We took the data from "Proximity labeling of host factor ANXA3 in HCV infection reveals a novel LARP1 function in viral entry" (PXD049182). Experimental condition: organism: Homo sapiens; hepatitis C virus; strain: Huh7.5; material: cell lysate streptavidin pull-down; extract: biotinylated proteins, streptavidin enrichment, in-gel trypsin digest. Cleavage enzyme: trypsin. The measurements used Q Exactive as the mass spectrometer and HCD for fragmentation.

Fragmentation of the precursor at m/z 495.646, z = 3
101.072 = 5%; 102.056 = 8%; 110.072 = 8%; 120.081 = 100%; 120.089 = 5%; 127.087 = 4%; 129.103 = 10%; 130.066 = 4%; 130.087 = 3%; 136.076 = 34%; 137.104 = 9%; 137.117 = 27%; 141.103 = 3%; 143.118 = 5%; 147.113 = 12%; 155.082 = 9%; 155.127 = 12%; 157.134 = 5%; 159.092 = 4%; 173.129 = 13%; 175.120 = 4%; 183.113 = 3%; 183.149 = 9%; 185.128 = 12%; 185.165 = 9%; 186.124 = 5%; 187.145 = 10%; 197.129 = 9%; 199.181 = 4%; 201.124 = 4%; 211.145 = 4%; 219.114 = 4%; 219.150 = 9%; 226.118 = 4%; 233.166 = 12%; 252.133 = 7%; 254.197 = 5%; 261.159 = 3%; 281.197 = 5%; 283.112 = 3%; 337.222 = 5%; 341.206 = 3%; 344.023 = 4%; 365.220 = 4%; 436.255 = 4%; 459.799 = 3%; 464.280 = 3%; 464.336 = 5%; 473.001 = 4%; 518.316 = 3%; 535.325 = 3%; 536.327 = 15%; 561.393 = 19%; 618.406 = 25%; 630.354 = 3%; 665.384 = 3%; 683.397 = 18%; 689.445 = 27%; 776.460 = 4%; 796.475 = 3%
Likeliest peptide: K[Label:13C(6)15N(2)]QGTIFLAGPPLVK[Label:13C(6)15N(2)]
Probability: 0.99
PTMs: a heavy SILAC label on K1 and a heavy SILAC label on K14
Share of listed intensity explained: 61%
Bonds covered: 8 of 13
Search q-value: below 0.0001
Protein: Methylcrotonoyl-CoA carboxylase beta chain, mitochondrial (MCCC2, Q9HCC0)
Residues: 235-248
Fragment annotation: 155.127 y1; 254.197 y2; 464.336 y4; 561.393 y5; 281.197 y5 2+; 618.406 y6; 689.445 y7; 536.327 b5; 683.397 b6; 796.475 b7; 137.117 y1-H2O; 518.316 b5-H2O; 665.384 b6-H2O; 127.087 internal GP-CO; 155.082 internal GP; 157.134 internal LA-CO; 183.149 internal PL-CO; 185.128 internal LA; 211.145 internal PL; 226.118 internal AGP; 233.166 internal IF-CO; 252.133 internal GPP; 261.159 internal IF; 365.220 internal GPPL; 101.072 imm(Q); 120.081 imm(F)